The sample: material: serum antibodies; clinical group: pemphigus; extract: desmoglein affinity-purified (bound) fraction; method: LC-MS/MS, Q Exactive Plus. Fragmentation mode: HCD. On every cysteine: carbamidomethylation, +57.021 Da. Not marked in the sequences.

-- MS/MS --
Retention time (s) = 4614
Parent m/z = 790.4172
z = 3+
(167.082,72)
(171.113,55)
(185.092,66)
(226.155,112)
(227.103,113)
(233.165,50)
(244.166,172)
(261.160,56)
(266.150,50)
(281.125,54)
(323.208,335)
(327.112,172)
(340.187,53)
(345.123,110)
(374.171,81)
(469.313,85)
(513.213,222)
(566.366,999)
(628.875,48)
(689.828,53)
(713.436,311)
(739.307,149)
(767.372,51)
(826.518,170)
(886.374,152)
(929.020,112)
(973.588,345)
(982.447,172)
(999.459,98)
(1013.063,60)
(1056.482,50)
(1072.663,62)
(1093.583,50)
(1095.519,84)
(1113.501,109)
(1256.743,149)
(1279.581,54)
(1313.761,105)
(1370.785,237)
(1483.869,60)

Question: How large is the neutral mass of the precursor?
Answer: With 1.00728 as the proton mass, (m/z − 1.00728) × 3 = 2368.230 Da.

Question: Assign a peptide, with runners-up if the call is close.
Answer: PSCPAPEFLGGPSVFLFPPKPK (0.99)

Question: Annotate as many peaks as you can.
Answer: 566.366 (y5) | 973.588 (y8) | 323.208 (int(PPK)) | 713.436 (y6) | 1370.785 (y13) | 513.213 (b5) | 244.166 (y2) | 327.112 (b3-18) | 826.518 (y7) | 886.374 (b8) | 739.307 (b7) | 1256.743 (y11) | 227.103 (int(PE)) | 226.155 (y2-18) | 929.020 (y17^2) | 345.123 (b3) | 1113.501 (b11) | 1313.761 (y12) | 999.459 (b9) | 469.313 (y4) | 374.171 (int(PEF)) | 167.082 (b2-18) | 185.092 (b2) | 1072.663 (y9) | 1013.063 (y19^2) | 1483.869 (y14) | 261.160 (int(FL)) | 171.113 (int(LG)) | 1279.581 (b13-18) | 1056.482 (b10) | 266.150 (int(PAP)) | 233.165 (int(FL-28)) | 628.875 (y11^2)